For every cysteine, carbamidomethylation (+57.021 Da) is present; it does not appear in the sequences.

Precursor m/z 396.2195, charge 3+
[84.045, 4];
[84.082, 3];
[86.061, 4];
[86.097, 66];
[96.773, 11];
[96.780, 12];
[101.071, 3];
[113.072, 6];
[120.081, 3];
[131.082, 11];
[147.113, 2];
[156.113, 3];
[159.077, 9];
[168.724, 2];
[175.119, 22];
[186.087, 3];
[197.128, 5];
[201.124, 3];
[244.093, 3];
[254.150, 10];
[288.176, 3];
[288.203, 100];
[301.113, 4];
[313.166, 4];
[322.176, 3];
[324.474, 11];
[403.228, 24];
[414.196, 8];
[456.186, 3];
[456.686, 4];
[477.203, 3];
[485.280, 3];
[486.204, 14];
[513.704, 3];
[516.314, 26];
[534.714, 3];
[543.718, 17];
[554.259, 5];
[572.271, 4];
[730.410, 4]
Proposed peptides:
#1 GTLGQDVIDIR [99%]
Error: +1.1 ppm; Explained intensity: 71%; Bond coverage: 7 of 10; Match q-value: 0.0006; Taxon: Escherichia coli; Observed mass: 1185.637 Da; Residues whose order the peaks leave open: G1-T2, L3-Q5
Ion assignments: y1 at 175.12, y2 at 288.20, y3 at 403.23, y4 at 516.31, y6 at 730.41, b2 at 159.08, b6 at 572.27, b3-H2O at 254.15, b6-H2O at 554.26, a2 at 131.08, int(GQ) at 186.09, int(QD) at 244.09, int(GQD) at 301.11, int(LGQD) at 414.20, immonium Q-NH3 at 84.05, immonium L/I at 86.10, immonium Q at 101.07

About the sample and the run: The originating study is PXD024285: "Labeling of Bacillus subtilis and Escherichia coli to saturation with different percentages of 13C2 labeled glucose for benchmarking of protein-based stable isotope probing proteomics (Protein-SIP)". Species listed for the study: Escherichia coli and Bacillus subtilis subsp. subtilis 6051-HGW. Sample conditions: strain: K12; material: cells; medium: M9 minimal medium with glucose; treatment: glucose-2-13C labeling; dose: 0% 13C2 glucose (natural abundance). Enzyme used for proteolysis: trypsin. Spectra were recorded on Q Exactive Plus using HCD fragmentation.